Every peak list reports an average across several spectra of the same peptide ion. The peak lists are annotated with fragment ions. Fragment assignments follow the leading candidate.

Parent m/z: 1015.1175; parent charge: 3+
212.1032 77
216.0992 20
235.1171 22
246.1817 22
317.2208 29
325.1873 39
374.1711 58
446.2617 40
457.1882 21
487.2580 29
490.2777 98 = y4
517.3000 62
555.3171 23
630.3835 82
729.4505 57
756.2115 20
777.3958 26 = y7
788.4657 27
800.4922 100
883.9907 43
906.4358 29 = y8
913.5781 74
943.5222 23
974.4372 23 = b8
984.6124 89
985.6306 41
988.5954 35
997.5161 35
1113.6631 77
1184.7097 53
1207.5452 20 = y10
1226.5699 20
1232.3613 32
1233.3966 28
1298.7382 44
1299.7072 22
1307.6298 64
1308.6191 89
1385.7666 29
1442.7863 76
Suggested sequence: SFYFDTNVAYSVAQQN(+0.98)DWEATDPAFR, tentative, 55%; alternatively other, tentative, 45%

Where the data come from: Sample: Escherichia coli. Which fragmentation method? HCD.